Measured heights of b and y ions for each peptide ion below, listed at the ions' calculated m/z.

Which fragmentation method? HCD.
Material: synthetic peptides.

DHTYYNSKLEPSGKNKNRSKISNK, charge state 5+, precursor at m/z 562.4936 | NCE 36
131.081 <2%>[y2(2+)]  147.113 <25%>[y1]  197.127 <2%>[y5(3+)]  253.093 <100%>[b2]  261.156 <7%>[y2]  348.188 <12%>[y3]  354.141 <22%>[b3]  396.898 <4%>[y10(3+)]  439.597 <3%>[y11(3+)]  441.175 <2%>[b7(2+)]
458.604 <3%>[y12(3+)]  461.272 <5%>[y4]  473.775 <6%>[y8(2+)]  487.615 <3%>[y13(3+)]  517.204 <17%>[b4]  519.966 <58%>[y14(3+)]  537.823 <10%>[y9(2+)]  561.764 <4%>[b9(2+)]  562.980 <2%>[y15(3+)]  594.844 <29%>[y10(2+)]
600.674 <6%>[y16(3+)]  626.286 <10%>[b10(2+)]  643.373 <7%>[y17(3+)]  658.891 <6%>[y11(2+)]  672.383 <11%>[y18(3+)]  676.399 <3%>[y6]  680.267 <12%>[b5]  687.402 <16%>[y12(2+)]  710.398 <8%>[y19(3+)]  730.918 <18%>[y13(2+)]
764.752 <12%>[y20(3+)]  779.445 <47%>[y14(2+)]  794.310 <6%>[b6]  843.966 <8%>[y15(2+)]  881.342 <6%>[b7]  900.508 <8%>[y16(2+)]  1008.071 <2%>[y18(2+)]

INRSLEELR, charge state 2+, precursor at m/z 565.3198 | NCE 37
175.119 <83%>[y1]  228.134 <7%>[b2]  288.203 <100%>[y2]  384.235 <14%>[b3]  417.246 <16%>[y3]  421.722 <3%>[b7(2+)]  451.756 <8%>[y7(2+)]  471.267 <7%>[b4]  508.778 <10%>[y8(2+)]  546.288 <12%>[y4]
584.352 <8%>[b5]  659.372 <12%>[y5]  713.394 <37%>[b6]  746.404 <39%>[y6]  842.437 <85%>[b7]  955.521 <9%>[b8]

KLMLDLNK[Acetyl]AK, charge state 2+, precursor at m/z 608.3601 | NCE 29
147.113 <13%>[y1]  218.150 <7%>[y2]  242.186 <17%>[b2]  373.227 <11%>[b3]  388.255 <7%>[y3]  486.311 <9%>[b4]  487.771 <2%>[y8(2+)]  499.789 <7%>[b8(2+)]  502.298 <12%>[y4]  544.313 <1%>[y9(2+)]
601.338 <10%>[b5]  615.382 <27%>[y5]  714.422 <3%>[b6]  730.409 <39%>[y6]  828.465 <4%>[b7]  843.493 <44%>[y7]  974.534 <100%>[y8]  998.570 <6%>[b8]  1069.607 <9%>[b9]  1087.618 <54%>[y9]

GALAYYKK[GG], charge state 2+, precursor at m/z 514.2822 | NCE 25
129.066 <5%>[b2]  242.150 <55%>[b3]  261.156 <9%>[y1]  313.187 <27%>[b4]  358.192 <4%>[y4(2+)]  389.251 <13%>[y2]  393.711 <2%>[y5(2+)]  450.253 <26%>[y6(2+)]  476.250 <9%>[b5]  485.771 <11%>[y7(2+)]
552.314 <42%>[y3]  639.314 <2%>[b6]  715.377 <100%>[y4]  786.414 <95%>[y5]  899.499 <12%>[y6]

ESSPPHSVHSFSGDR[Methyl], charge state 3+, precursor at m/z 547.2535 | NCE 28
189.135 <13%>[y1]  217.082 <6%>[b2]  361.183 <4%>[y3]  410.191 <16%>[y7(2+)]  448.215 <24%>[y4]  459.725 <2%>[y8(2+)]  503.241 <17%>[y9(2+)]  571.771 <34%>[y10(2+)]  595.283 <24%>[y5]  620.297 <81%>[y11(2+)]
668.823 <100%>[y12(2+)]  682.315 <42%>[y6]  712.339 <31%>[y13(2+)]  755.855 <8%>[y14(2+)]  819.374 <13%>[y7]  918.443 <6%>[y8]  1005.475 <9%>[y9]  1239.587 <2%>[y11]

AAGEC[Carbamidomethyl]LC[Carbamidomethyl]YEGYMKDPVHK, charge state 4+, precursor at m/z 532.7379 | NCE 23
143.081 <14%>[b2]  147.113 <3%>[y1]  200.103 <2%>[b3]  240.650 <2%>[y4(2+)]  284.172 <3%>[y2]  329.146 <5%>[b4]  456.220 <7%>[y11(3+)]  480.293 <14%>[y4]  489.176 <34%>[b5]  509.263 <3%>[y8(2+)]
509.564 <16%>[y12(3+)]  537.774 <27%>[y9(2+)]  547.258 <7%>[y13(3+)]  600.602 <18%>[y14(3+)]  602.295 <36%>[y10(2+)]  643.616 <3%>[y15(3+)]  662.623 <21%>[y16(3+)]  683.827 <100%>[y11(2+)]  686.302 <15%>[y17(3+)]  762.291 <10%>[b7]
763.842 <94%>[y12(2+)]  820.384 <15%>[y13(2+)]  900.399 <14%>[y14(2+)]  925.354 <1%>[b8]  1074.540 <2%>[y9]

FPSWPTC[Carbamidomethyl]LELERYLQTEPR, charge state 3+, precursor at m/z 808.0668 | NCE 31
175.119 <2%>[y1]  245.128 <9%>[b2]  272.172 <20%>[y2]  332.160 <9%>[b3]  518.240 <4%>[b4]  531.788 <1%>[y8(2+)]  630.321 <1%>[y5]  652.852 <3%>[y10(2+)]  717.373 <2%>[y11(2+)]  773.915 <2%>[y12(2+)]
853.930 <4%>[y13(2+)]  904.454 <7%>[y14(2+)]  906.468 <1%>[y7]  952.980 <100%>[y15(2+)]  1046.020 <13%>[y16(2+)]  1089.536 <31%>[y17(2+)]  1138.062 <4%>[y18(2+)]